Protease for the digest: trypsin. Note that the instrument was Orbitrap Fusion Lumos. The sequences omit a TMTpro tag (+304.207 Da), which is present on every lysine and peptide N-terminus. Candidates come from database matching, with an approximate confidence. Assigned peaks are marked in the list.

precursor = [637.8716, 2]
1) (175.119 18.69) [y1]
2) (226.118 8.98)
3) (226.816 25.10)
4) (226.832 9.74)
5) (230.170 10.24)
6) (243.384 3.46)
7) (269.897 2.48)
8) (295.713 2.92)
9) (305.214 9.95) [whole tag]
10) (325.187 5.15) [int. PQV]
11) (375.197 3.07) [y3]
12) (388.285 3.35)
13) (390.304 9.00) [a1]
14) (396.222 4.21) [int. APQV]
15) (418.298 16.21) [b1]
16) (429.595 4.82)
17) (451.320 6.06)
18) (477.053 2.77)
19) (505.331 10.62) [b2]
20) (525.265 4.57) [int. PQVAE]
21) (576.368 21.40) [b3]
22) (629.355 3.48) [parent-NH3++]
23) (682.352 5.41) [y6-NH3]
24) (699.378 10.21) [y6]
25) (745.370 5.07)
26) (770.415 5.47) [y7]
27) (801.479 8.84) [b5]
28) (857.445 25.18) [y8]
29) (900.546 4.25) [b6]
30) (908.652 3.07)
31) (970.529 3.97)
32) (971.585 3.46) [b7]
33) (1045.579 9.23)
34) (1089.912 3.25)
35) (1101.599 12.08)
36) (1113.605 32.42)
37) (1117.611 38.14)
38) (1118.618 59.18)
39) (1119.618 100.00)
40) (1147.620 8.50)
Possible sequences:
1. ISAPQVAER 0.60
2. LSAPQVAER 0.35
The I/L forms fit the peaks equally well.